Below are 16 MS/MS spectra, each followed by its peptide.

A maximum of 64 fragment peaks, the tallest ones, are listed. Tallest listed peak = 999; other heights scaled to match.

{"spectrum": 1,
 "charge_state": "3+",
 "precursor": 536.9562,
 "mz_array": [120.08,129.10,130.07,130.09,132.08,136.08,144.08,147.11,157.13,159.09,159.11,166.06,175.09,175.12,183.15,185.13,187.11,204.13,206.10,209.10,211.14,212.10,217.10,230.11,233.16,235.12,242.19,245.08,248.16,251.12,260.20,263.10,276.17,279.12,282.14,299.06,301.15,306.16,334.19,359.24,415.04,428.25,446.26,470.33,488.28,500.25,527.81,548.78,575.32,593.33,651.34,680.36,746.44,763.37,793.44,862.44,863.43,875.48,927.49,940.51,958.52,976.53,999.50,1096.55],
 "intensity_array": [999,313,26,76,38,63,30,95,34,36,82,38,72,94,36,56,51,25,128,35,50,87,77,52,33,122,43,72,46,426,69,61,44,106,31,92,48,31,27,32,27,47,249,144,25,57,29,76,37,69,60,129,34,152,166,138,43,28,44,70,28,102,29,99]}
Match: FDELKTEFEPLLK
Assignment confidence: confident, 99%
Precursor error: +1.3 ppm
Taxon: Aedes aegypti
Neutral mass: 1607.847 Da
What each peak is: 120.08 -> imm(F) | 129.10 -> y1-H2O | 130.09 -> y1-NH3 | 147.11 -> y1 | 242.19 -> y2-H2O | 260.20 -> y2 | 263.10 -> b2 | 470.33 -> y4 | 746.44 -> y6 | 875.48 -> y7 | 958.52 -> y8-H2O | 976.53 -> y8

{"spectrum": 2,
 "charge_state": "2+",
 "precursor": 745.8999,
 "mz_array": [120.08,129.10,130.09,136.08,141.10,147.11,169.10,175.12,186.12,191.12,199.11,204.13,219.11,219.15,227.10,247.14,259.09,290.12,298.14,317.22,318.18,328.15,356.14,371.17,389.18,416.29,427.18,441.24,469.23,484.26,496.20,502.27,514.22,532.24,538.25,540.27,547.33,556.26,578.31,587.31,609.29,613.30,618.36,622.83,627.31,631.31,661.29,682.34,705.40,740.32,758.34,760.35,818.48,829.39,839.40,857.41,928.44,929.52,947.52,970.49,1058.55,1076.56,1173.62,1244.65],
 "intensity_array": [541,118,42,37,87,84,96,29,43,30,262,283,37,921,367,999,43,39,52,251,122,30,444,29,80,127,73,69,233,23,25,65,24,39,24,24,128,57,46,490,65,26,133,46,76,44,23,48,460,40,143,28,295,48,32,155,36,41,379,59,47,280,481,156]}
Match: VFAPEEISAMVLGK
Assignment confidence: confident, 99%
Precursor error: +0.1 ppm
Taxon: Aedes aegypti
Neutral mass: 1489.785 Da
What each peak is: 120.08 -> imm(F) | 129.10 -> y1-H2O | 130.09 -> y1-NH3 | 141.10 -> AP-CO internal | 147.11 -> y1 | 169.10 -> AP internal | 186.12 -> y2-H2O | 191.12 -> FA-CO internal | 199.11 -> PE-CO internal | 204.13 -> y2 | 219.11 -> FA internal | 219.15 -> a2 | 227.10 -> PE internal | 247.14 -> b2 | 259.09 -> EE internal | 290.12 -> SAM internal | 298.14 -> APE internal | 317.22 -> y3 | 318.18 -> b3 | 356.14 -> PEE internal | 389.18 -> SAMV internal | 416.29 -> y4 | 427.18 -> APEE internal | 469.23 -> PEEI internal | 547.33 -> y5 | 556.26 -> PEEIS internal | 578.31 -> y11-H2O^2 | 587.31 -> y11^2 | 618.36 -> y6 | 622.83 -> y12^2 | 705.40 -> y7 | 818.48 -> y8 | 929.52 -> y9-H2O | 947.52 -> y9 | 1058.55 -> y10-H2O | 1076.56 -> y10 | 1173.62 -> y11 | 1244.65 -> y12

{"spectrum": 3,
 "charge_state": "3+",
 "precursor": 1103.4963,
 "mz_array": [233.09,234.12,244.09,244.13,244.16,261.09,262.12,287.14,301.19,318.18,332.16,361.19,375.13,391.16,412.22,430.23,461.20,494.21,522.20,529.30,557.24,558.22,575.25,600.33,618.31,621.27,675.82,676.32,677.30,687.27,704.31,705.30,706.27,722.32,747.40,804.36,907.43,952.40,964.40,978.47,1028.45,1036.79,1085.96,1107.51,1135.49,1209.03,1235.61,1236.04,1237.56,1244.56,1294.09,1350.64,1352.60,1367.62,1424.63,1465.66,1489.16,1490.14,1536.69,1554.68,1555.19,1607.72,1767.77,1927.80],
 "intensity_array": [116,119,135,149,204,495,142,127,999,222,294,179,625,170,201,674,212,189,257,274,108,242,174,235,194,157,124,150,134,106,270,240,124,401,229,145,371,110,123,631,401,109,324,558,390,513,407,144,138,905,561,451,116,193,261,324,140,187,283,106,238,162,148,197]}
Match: TVMENFVAFVDKC(cam)C(cam)AADDKEAC(cam)FAVEGPK
Assignment confidence: confident, 99%
Precursor error: +0.4 ppm
Taxon: Bos taurus
Neutral mass: 3307.467 Da
What each peak is: 233.09 -> ME-CO internal | 234.12 -> NF-CO internal | 244.09 -> EN internal | 244.13 -> DK internal | 244.16 -> y2 | 261.09 -> ME internal | 262.12 -> NF internal | 301.19 -> y3 | 318.18 -> FVA internal | 332.16 -> b3 | 361.19 -> NFV internal | 375.13 -> MEN internal | 391.16 -> ENF internal | 412.22 -> y4-H2O | 430.23 -> y4 | 461.20 -> b4 | 522.20 -> MENF internal | 529.30 -> y5 | 557.24 -> b5-H2O | 558.22 -> b5-NH3 | 575.25 -> b5 | 600.33 -> y6 | 618.31 -> y11^2 | 675.82 -> y12^2 | 676.32 -> y12^2 iso1 | 704.31 -> b6-H2O | 705.30 -> b6-NH3 | 722.32 -> b6 | 747.40 -> y7 | 804.36 -> y15^2 | 907.43 -> y8 | 964.40 -> y17^2 | 978.47 -> y9 | 1028.45 -> y18^2 | 1036.79 -> y27^3 | 1085.96 -> y19^2 | 1107.51 -> y10 | 1135.49 -> y20^2 | 1209.03 -> y21^2 | 1235.61 -> y11 | 1236.04 -> y22-NH3^2 | 1244.56 -> y22^2 | 1294.09 -> y23^2 | 1350.64 -> y12 | 1367.62 -> y24^2 | 1424.63 -> y25^2 | 1465.66 -> y13 | 1489.16 -> y26^2 | 1536.69 -> y14 | 1554.68 -> y27^2 | 1555.19 -> y27^2 iso1 | 1607.72 -> y15 | 1767.77 -> y16 | 1927.80 -> y17

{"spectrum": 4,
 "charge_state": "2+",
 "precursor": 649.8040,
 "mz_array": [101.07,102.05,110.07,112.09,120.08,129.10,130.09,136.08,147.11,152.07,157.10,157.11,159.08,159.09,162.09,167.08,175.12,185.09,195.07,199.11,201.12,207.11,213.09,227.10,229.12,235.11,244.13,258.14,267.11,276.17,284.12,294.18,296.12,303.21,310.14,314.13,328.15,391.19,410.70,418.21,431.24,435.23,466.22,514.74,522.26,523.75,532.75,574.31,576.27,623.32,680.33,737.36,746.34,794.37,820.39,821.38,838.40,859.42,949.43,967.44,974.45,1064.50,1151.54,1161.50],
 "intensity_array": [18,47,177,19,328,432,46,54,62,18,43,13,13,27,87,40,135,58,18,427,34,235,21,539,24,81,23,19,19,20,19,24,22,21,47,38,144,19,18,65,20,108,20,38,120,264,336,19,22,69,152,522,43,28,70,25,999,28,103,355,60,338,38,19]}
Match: FSPETGGTSPYR
Assignment confidence: confident, 99%
Precursor error: -0.3 ppm
Taxon: Aedes aegypti
Neutral mass: 1297.593 Da
What each peak is: 102.05 -> imm(E) | 112.09 -> imm(R-NH3) | 120.08 -> imm(F) | 136.08 -> imm(Y) | 157.10 -> SP-CO internal | 157.11 -> y1-H2O | 159.08 -> TG internal | 167.08 -> SP-H2O internal | 175.12 -> y1 | 185.09 -> SP internal | 199.11 -> PE-CO internal | 207.11 -> a2 | 227.10 -> PE internal | 235.11 -> b2 | 296.12 -> SPE-H2O internal | 310.14 -> PET-H2O internal | 314.13 -> SPE internal | 328.15 -> PET internal | 410.70 -> y8-H2O^2 | 418.21 -> y3-NH3 | 435.23 -> y3 | 522.26 -> y4 | 523.75 -> y10-H2O^2 | 532.75 -> y10^2 | 576.27 -> y11^2 | 623.32 -> y5 | 680.33 -> y6 | 737.36 -> y7 | 820.39 -> y8-H2O | 821.38 -> y8-NH3 | 838.40 -> y8 | 949.43 -> y9-H2O | 967.44 -> y9 | 1064.50 -> y10 | 1151.54 -> y11

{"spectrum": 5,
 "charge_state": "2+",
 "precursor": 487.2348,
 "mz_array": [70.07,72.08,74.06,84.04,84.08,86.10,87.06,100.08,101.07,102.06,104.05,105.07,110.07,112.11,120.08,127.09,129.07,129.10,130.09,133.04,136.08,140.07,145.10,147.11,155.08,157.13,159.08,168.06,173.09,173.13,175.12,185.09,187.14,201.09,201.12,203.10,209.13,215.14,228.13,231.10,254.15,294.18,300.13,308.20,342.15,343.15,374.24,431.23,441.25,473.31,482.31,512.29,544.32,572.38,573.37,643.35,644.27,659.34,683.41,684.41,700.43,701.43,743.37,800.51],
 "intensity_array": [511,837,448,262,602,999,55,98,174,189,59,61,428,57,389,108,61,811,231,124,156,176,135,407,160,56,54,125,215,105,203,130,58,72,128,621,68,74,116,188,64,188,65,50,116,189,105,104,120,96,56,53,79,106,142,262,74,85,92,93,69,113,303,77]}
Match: TEGSSAFFK
Assignment confidence: confident, 99%
Precursor error: -0.2 ppm
Taxon: Aedes aegypti
Neutral mass: 972.455 Da
What each peak is: 74.06 -> a1 | 84.04 -> imm(E-H2O) | 84.08 -> imm(K-NH3) | 102.06 -> imm(E) | 120.08 -> imm(F) | 129.10 -> y1-H2O | 130.09 -> y1-NH3 | 147.11 -> y1 | 203.10 -> a2 | 231.10 -> b2 | 294.18 -> y2 | 441.25 -> y3 | 512.29 -> y4 | 743.37 -> y7

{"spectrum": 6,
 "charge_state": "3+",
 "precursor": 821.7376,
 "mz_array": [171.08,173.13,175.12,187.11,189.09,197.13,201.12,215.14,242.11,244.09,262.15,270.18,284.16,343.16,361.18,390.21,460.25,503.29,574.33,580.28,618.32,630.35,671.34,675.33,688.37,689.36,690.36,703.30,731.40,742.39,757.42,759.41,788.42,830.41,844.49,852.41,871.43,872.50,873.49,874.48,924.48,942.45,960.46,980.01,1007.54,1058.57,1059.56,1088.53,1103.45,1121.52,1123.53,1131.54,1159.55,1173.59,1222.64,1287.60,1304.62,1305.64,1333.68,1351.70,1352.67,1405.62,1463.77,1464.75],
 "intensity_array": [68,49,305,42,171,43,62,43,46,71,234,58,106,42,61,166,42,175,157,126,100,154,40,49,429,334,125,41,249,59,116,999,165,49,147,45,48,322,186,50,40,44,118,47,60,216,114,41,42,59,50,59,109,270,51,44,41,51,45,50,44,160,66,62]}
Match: TSATKGEGLDQAMDWLANALQSR
Assignment confidence: confident, 99%
Precursor error: +2.0 ppm
Taxon: Aedes aegypti
Neutral mass: 2462.191 Da
What each peak is: 171.08 -> b2-H2O | 175.12 -> y1 | 189.09 -> b2 | 242.11 -> b3-H2O | 244.09 -> DQ internal | 262.15 -> y2 | 343.16 -> b4-H2O | 361.18 -> b4 | 390.21 -> y3 | 503.29 -> y4 | 574.33 -> y5 | 580.28 -> b12^2 | 671.34 -> y6-NH3 | 675.33 -> b7 | 688.37 -> y6 | 742.39 -> y7-NH3 | 759.41 -> y7 | 872.50 -> y8 | 942.45 -> b10-H2O | 960.46 -> b10 | 1058.57 -> y9 | 1088.53 -> b11 | 1159.55 -> b12 | 1173.59 -> y10 | 1287.60 -> y11-NH3 | 1405.62 -> b14

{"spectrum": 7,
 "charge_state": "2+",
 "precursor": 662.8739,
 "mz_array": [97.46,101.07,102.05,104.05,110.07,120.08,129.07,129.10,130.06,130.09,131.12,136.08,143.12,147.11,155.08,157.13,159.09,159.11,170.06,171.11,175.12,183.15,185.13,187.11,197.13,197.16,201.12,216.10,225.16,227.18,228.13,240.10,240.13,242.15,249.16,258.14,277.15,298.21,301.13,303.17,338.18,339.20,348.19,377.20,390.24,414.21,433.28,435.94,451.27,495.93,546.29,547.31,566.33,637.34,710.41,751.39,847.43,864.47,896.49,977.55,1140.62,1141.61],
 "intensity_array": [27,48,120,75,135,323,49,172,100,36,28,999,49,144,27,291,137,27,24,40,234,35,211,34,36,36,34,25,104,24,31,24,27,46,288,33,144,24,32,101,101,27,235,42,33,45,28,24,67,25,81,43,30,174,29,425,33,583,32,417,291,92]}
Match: ALYLLNWIYR
Assignment confidence: confident, 99%
Precursor error: -0.5 ppm
Taxon: Aedes aegypti
Neutral mass: 1323.733 Da
What each peak is: 136.08 -> imm(Y) | 157.13 -> a2 | 159.09 -> imm(W) | 175.12 -> y1 | 185.13 -> b2 | 227.18 -> LL internal | 228.13 -> LN internal | 249.16 -> LY-CO internal | 277.15 -> LY internal | 301.13 -> NW internal | 338.18 -> y2 | 348.19 -> b3 | 390.24 -> LYL internal | 414.21 -> LNW internal | 451.27 -> y3 | 637.34 -> y4 | 751.39 -> y5 | 847.43 -> y6-NH3 | 864.47 -> y6 | 977.55 -> y7 | 1140.62 -> y8

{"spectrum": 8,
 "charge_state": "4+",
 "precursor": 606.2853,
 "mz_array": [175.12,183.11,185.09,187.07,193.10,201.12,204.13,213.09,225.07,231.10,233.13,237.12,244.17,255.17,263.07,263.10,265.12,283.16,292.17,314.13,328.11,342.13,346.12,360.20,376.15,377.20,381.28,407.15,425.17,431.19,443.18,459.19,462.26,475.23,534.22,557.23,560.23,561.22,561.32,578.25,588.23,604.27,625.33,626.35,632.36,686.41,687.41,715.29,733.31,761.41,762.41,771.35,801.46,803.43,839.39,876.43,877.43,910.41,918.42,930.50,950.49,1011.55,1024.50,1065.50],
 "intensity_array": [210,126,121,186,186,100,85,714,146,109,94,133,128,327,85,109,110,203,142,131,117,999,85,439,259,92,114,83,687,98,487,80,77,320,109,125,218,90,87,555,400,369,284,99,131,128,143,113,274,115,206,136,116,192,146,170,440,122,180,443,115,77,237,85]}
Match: GYYKLPGKTEEEFFEEDGQR
Assignment confidence: fairly confident, 90%
Precursor error: -0.2 ppm
Neutral mass: 2421.112 Da
What each peak is: 175.12 -> y1 | 193.10 -> a2 | 360.20 -> y3 | 475.23 -> y4 | 604.27 -> y5 | 625.33 -> b5 | 733.31 -> y6

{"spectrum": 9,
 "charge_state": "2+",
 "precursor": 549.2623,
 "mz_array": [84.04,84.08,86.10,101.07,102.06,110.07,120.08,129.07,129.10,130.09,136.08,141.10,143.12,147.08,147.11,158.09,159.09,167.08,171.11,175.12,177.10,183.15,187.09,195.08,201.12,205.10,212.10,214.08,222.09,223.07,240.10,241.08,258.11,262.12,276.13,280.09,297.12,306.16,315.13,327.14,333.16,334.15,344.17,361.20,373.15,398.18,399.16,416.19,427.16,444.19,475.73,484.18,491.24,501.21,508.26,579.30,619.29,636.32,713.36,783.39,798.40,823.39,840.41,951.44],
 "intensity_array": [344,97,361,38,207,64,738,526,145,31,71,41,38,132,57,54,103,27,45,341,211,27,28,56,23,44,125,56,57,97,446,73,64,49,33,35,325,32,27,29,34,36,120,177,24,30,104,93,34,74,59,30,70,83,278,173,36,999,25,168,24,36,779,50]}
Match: EQGFGAFWR
Assignment confidence: confident, 99%
Precursor error: +0.9 ppm
Taxon: Aedes aegypti
Neutral mass: 1096.510 Da
What each peak is: 84.04 -> imm(E-H2O) | 101.07 -> imm(Q) | 102.06 -> a1 | 120.08 -> imm(F) | 129.07 -> GA internal | 158.09 -> y1-NH3 | 159.09 -> imm(W) | 175.12 -> y1 | 177.10 -> GF-CO internal | 205.10 -> GF internal | 240.10 -> b2-H2O | 241.08 -> b2-NH3 | 258.11 -> b2 | 262.12 -> GFG internal | 276.13 -> FGA internal | 297.12 -> b3-H2O | 306.16 -> FW-CO internal | 315.13 -> b3 | 333.16 -> QGF internal | 334.15 -> FW internal | 344.17 -> y2-NH3 | 361.20 -> y2 | 444.19 -> b4-H2O | 491.24 -> y3-NH3 | 501.21 -> b5-H2O | 508.26 -> y3 | 579.30 -> y4 | 619.29 -> y5-NH3 | 636.32 -> y5 | 783.39 -> y6 | 823.39 -> y7-NH3 | 840.41 -> y7 | 951.44 -> y8-NH3

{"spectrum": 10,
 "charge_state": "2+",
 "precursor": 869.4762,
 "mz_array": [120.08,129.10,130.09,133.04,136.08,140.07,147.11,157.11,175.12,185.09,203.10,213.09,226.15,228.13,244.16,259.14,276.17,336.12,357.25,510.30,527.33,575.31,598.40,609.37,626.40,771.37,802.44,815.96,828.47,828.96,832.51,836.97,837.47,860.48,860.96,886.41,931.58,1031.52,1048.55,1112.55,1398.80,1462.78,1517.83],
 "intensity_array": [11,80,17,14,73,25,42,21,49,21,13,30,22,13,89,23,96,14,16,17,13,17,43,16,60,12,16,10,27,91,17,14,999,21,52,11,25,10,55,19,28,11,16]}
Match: RSVALVPHVGM(ox)GLETR
Assignment confidence: fairly confident, 90%
Precursor error: +1.3 ppm
Neutral mass: 1736.938 Da
What each peak is: 157.11 -> y1-H2O | 175.12 -> y1 | 259.14 -> y2-NH3 | 276.17 -> y2 | 510.30 -> b5-NH3 | 527.33 -> b5 | 575.31 -> y5 | 598.40 -> a6 | 609.37 -> b6-NH3 | 626.40 -> b6 | 837.47 -> p-CH4SO^2 | 860.48 -> p-H2O^2 | 860.96 -> p-NH3^2 | 1048.55 -> y10-CH4SO | 1112.55 -> y10 | 1462.78 -> b14 | 1517.83 -> y15-CH4SO

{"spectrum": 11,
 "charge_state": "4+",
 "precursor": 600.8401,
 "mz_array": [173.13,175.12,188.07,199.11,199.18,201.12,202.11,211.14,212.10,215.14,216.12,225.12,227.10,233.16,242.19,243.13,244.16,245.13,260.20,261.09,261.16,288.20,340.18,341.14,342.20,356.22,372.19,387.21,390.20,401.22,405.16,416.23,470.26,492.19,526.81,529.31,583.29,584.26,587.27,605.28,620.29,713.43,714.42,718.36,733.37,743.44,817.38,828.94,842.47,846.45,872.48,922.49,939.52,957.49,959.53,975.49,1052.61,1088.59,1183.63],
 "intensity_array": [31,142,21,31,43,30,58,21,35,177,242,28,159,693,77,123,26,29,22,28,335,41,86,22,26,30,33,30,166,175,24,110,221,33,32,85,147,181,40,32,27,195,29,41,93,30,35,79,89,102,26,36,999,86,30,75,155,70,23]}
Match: FLEIIKPFC(cam)SILPEIAKPER
Assignment confidence: confident, 99%
Precursor error: +1.1 ppm
Taxon: Aedes aegypti
Neutral mass: 2399.331 Da
What each peak is: 173.13 -> SI-CO internal | 175.12 -> y1 | 199.11 -> PE-CO internal | 201.12 -> SI internal | 211.14 -> LP internal | 215.14 -> LE-CO internal | 225.12 -> LE-H2O internal | 227.10 -> PE internal | 233.16 -> a2 | 242.19 -> IK internal | 243.13 -> LE internal | 245.13 -> PF internal | 261.16 -> b2 | 340.18 -> LPE internal | 356.22 -> LEI internal | 372.19 -> b3-H2O | 390.20 -> b3 | 401.22 -> y3 | 405.16 -> PFC(cam) internal | 470.26 -> y8^2 | 492.19 -> PFC(cam)S internal | 526.81 -> y9^2 | 529.31 -> y4 | 605.28 -> PFC(cam)SI internal | 713.43 -> y6 | 718.36 -> PFC(cam)SIL internal | 828.94 -> y14^2 | 842.47 -> y7 | 922.49 -> y8-NH3 | 939.52 -> y8 | 1052.61 -> y9

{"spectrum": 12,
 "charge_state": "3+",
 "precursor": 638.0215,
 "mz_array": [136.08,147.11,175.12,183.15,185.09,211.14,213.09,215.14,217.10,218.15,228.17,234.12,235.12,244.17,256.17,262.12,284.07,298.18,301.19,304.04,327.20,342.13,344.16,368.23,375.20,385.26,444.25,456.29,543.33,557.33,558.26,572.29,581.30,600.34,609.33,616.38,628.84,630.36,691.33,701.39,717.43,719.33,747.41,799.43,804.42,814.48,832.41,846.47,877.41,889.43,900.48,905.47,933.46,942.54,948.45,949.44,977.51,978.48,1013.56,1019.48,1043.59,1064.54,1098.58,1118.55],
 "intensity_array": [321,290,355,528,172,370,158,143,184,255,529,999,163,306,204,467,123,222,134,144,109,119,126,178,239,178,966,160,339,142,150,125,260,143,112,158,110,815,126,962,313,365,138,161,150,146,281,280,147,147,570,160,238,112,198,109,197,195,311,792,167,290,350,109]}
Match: MKYPHLVTGAIASSAPIR
Assignment confidence: confident, 99%
Precursor error: +1.4 ppm
Taxon: Aedes aegypti
Neutral mass: 1911.043 Da
What each peak is: 136.08 -> imm(Y) | 175.12 -> y1 | 256.17 -> AIA internal | 368.23 -> y3-NH3 | 385.26 -> y3 | 456.29 -> y4 | 543.33 -> y5 | 630.36 -> y6 | 701.39 -> y7 | 804.42 -> b16-NH3^2 | 814.48 -> y8 | 942.54 -> y10 | 1043.59 -> y11 | 1098.58 -> b10

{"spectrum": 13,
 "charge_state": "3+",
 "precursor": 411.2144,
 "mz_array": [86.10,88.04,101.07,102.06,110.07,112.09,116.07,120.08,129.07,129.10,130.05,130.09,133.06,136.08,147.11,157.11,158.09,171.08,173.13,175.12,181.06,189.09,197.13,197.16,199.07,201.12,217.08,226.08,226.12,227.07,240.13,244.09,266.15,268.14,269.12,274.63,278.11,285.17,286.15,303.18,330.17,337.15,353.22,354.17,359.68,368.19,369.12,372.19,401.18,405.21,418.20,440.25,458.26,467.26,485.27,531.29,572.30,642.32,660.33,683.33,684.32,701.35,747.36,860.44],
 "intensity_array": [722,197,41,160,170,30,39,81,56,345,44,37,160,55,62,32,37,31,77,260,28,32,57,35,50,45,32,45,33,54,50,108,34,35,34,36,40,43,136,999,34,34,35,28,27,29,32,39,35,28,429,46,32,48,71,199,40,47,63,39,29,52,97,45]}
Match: DQKLSELDQR
Assignment confidence: confident, 99%
Precursor error: +0.8 ppm
Neutral mass: 1230.621 Da
What each peak is: 86.10 -> imm(L/I) | 88.04 -> a1 | 101.07 -> imm(Q) | 102.06 -> imm(E) | 112.09 -> imm(R-NH3) | 157.11 -> y1-H2O | 158.09 -> y1-NH3 | 173.13 -> LS-CO internal | 175.12 -> y1 | 189.09 -> SE-CO internal | 199.07 -> SE-H2O internal | 201.12 -> LS internal | 217.08 -> SE internal | 226.08 -> b2-H2O | 227.07 -> b2-NH3 | 244.09 -> b2 | 266.15 -> y4^2 | 285.17 -> y2-H2O | 286.15 -> y2-NH3 | 303.18 -> y2 | 354.17 -> b3-H2O | 372.19 -> b3 | 401.18 -> y3-NH3 | 405.21 -> p-H2O^3 | 418.20 -> y3 | 458.26 -> KLSE internal | 467.26 -> b4-H2O | 485.27 -> b4 | 531.29 -> y4 | 572.30 -> b5 | 642.32 -> y5-H2O | 660.33 -> y5 | 683.33 -> b6-H2O | 684.32 -> b6-NH3 | 701.35 -> b6 | 747.36 -> y6 | 860.44 -> y7

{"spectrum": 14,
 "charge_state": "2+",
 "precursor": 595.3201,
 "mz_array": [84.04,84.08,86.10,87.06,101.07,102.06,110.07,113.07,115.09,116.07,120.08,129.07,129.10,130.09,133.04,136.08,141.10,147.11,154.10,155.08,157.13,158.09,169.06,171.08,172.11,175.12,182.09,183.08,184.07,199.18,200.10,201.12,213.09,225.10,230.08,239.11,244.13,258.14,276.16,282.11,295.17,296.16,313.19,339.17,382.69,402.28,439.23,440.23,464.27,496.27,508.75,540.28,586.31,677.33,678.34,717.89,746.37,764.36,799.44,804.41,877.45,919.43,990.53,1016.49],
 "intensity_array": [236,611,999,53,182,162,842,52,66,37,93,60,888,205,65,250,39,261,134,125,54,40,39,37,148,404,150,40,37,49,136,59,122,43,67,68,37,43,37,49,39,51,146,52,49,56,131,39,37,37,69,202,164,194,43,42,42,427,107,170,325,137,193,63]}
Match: QALLSHTYTR
Assignment confidence: confident, 99%
Precursor error: +0.4 ppm
Neutral mass: 1188.626 Da
What each peak is: 84.04 -> imm(Q-NH3) | 86.10 -> imm(L/I) | 101.07 -> a1 | 110.07 -> imm(H) | 136.08 -> imm(Y) | 158.09 -> y1-NH3 | 172.11 -> a2 | 175.12 -> y1 | 182.09 -> b2-H2O | 183.08 -> b2-NH3 | 200.10 -> b2 | 201.12 -> LS internal | 225.10 -> SH internal | 239.11 -> HT internal | 276.16 -> y2 | 295.17 -> b3-H2O | 296.16 -> b3-NH3 | 313.19 -> b3 | 339.17 -> y5^2 | 382.69 -> y6^2 | 439.23 -> y3 | 496.27 -> b5-NH3 | 540.28 -> y4 | 586.31 -> p-H2O^2 | 677.33 -> y5 | 764.36 -> y6 | 877.45 -> y7 | 990.53 -> y8

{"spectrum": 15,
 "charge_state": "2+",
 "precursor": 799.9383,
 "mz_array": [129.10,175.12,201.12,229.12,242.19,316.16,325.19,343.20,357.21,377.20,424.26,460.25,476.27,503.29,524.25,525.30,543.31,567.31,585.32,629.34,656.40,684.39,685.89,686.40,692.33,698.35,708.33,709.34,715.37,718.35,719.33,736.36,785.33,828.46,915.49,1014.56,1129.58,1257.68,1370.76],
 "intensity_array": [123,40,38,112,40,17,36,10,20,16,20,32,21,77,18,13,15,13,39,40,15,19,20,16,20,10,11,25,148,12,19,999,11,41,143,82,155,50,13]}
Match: VEIKDVSLPDSLQR
Assignment confidence: confident, 99%
Precursor error: -3.4 ppm
Neutral mass: 1597.862 Da
What each peak is: 175.12 -> y1 | 201.12 -> a2 | 229.12 -> b2 | 242.19 -> IK internal | 343.20 -> KDV internal | 357.21 -> IKD internal | 503.29 -> y4 | 567.31 -> b5-H2O | 585.32 -> b5 | 629.34 -> y11^2 | 656.40 -> a6 | 684.39 -> b6 | 685.89 -> y12^2 | 698.35 -> y6-NH3 | 715.37 -> y6 | 828.46 -> y7 | 915.49 -> y8 | 1014.56 -> y9 | 1129.58 -> y10 | 1257.68 -> y11 | 1370.76 -> y12

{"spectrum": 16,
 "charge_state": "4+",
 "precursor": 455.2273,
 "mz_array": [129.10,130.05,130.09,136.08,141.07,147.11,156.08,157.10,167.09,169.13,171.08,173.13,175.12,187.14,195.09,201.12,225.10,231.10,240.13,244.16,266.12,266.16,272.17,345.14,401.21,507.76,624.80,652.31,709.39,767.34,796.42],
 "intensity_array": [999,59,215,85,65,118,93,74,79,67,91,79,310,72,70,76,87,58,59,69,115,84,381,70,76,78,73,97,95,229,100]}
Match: KHQSLNTEIDNHEPR
Assignment confidence: fairly confident, 90%
Precursor error: -0.8 ppm
Neutral mass: 1816.880 Da
What each peak is: 175.12 -> y1 | 266.16 -> b2 | 272.17 -> y2 | 345.14 -> NTE internal | 401.21 -> y3 | 652.31 -> y5 | 767.34 -> y6

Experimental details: Species listed for the study: Aedes aegypti and Dengue virus. The enzyme used for digestion was trypsin.